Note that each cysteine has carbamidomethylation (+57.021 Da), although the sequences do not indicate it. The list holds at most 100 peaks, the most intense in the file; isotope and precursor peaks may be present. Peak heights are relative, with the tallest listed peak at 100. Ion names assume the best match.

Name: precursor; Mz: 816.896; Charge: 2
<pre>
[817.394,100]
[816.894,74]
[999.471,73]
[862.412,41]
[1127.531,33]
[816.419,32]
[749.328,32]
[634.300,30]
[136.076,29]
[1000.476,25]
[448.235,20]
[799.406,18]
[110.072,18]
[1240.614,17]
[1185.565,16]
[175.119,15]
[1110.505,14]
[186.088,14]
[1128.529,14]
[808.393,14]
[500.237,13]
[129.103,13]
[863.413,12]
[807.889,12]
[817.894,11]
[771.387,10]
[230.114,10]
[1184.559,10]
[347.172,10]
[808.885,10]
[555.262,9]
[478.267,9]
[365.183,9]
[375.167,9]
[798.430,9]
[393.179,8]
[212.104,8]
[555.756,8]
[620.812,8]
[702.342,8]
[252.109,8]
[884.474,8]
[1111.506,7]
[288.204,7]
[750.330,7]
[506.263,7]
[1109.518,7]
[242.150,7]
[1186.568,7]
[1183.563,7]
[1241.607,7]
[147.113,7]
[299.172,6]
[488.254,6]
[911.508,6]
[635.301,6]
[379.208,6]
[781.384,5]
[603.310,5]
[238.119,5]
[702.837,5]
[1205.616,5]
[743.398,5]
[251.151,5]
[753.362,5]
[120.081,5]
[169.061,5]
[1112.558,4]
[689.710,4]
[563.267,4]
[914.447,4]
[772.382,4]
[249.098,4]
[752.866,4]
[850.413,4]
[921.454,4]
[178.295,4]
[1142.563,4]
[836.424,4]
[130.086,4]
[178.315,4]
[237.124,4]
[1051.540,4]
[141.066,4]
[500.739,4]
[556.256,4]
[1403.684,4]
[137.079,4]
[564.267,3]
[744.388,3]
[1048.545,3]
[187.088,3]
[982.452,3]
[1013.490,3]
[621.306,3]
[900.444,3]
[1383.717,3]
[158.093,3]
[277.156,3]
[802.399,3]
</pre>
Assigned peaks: immonium H 110.072 | immonium Y 136.076 | immonium Y 13C 137.079 | y1-NH3 158.093 | y1 175.119 | b3-H2O 212.104 | b3 230.114 | internal-LQ 242.150 | internal-HL 251.151 | internal-YL 277.156 | y2 288.204 | a4 365.183 | b4-H2O 375.167 | internal-LQH 379.208 | b4 393.179 | y3 448.235 | a5 478.267 | b5-H2O 488.254 | y8^2 500.237 | y8^2 13C 500.739 | b5 506.263 | y9-H2O^2 555.262 | y9-NH3^2 555.756 | y9-NH3^2 13C 556.256 | y4 563.267 | y10^2 620.812 | y5 634.300 | y5 13C 635.301 | y11^2 702.342 | y6 749.328 | y6 13C 750.330 | y12^2 752.866 | b7-H2O 753.362 | b7 771.387 | y13^2 781.384 | precursor-H2O^2 807.889 | precursor-H2O^2 13C 808.393 | precursor^2 816.894 | precursor^2 13C 817.394 | precursor^2 13C2 817.894 | y7 862.412 | y7 13C 863.413 | b8 884.474 | y8 999.471 | y8 13C 1000.476 | y9-H2O 1109.518 | y9-NH3 1110.505 | y9-NH3 13C 1111.506 | y9 1127.531 | y9 13C 1128.529 | b11 1185.565 | b11 13C 1186.568 | y10 1240.614 | y10 13C 1241.607 | y11 1403.684
First choice: AGTYLQHLDADCLR
Match probability: 99%
Molecular formula: C69H109N21O23S
Matched intensity: 75%
Bond coverage: 13 of 13
Observed mass: 1631.777 Da
Order not shown by the fragments: none

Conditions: Protease for the digest: trypsin. Instrument used: Orbitrap Fusion Lumos. Fragmentation used: HCD.